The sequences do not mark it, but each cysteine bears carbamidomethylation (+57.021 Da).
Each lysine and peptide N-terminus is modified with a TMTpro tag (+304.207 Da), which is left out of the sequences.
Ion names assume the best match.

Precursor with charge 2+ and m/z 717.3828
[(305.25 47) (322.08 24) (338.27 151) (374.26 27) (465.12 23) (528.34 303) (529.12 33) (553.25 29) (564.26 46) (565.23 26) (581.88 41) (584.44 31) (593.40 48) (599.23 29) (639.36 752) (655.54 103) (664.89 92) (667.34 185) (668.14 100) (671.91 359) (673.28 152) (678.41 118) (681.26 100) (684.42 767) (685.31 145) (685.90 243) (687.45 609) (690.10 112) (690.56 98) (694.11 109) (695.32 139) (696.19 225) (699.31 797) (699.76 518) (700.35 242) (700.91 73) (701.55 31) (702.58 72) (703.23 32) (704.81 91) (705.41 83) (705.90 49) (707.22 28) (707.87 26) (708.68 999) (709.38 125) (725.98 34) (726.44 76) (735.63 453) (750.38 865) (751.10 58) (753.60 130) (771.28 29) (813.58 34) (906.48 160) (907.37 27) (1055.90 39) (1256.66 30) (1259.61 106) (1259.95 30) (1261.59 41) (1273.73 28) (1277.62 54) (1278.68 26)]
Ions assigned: y3 +AQR 374.26; y5 +PG 528.34; y6 +R 684.42; b1 +C 465.12; b2 +V 564.26; b4 +AD 750.38; b5 +R 906.48; b9 1259.61; y6-NH3 667.34; precursor-H2O++ 708.68; y6-NH3 13C 668.14; y6 13C 685.31; b5 13C 907.37
Match: CVADRPGAQR, 0.99
Mass error: -1.3 ppm | Explained intensity: 35% | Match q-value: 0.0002 | Source protein: Oxygenase (Secreted protein) (KY5_0486c, A0A291Q1Y9) | Residues: 256-265 | Organism: Streptomyces formicae | Residues whose order the peaks leave open: A3-D4, P6-G7, A8-Q9

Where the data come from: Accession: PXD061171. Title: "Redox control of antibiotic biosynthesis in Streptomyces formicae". Sample species: Streptomyces formicae. Experimental condition: material: whole-cell biomass; medium: SFM agar; time: 5 days growth. Enzyme used for proteolysis: trypsin. Setup: Orbitrap Eclipse, CID. MS2 resolution: low (0.5 m/z tolerance).